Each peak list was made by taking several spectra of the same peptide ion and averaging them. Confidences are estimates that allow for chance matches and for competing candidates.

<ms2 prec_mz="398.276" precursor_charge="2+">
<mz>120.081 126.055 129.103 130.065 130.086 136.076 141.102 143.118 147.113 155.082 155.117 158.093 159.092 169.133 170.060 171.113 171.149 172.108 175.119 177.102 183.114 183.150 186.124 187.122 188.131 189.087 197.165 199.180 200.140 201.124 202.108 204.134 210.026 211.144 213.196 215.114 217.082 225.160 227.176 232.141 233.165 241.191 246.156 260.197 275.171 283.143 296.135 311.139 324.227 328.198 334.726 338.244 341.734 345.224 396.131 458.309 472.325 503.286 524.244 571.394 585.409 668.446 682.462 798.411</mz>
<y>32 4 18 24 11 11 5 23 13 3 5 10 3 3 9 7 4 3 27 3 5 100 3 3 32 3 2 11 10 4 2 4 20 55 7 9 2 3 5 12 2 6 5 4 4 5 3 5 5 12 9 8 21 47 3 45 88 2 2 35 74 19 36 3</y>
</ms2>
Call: IPL[Methyl]IIGR
Match confidence: 99%
Modified residues: methylation on L3; Elemental formula: C38H70N10O8; Calculated monoisotopic mass: 794.5378 Da; From protein: Aconitate hydratase B (acnB, P36683)
Peak assignments: 143.12 internal-IG-CO | 158.09 y1-NH3 | 171.11 internal-IG | 175.12 y1 | 183.15 a2 | 197.17 internal-PL[Methyl]-CO | 199.18 internal-II-CO | 211.14 b2 | 213.20 internal-L[Methyl]I-CO | 215.11 y2-NH3 | 225.16 internal-PL[Methyl] | 227.18 internal-II | 232.14 y2 | 241.19 internal-L[Methyl]I | 328.20 y3-NH3 | 338.24 b3 | 341.73 y6²⁺ | 345.22 y3 | 458.31 y4 | 585.41 y5 | 682.46 y6

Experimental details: Species sampled: Escherichia coli. Which fragmentation method? HCD.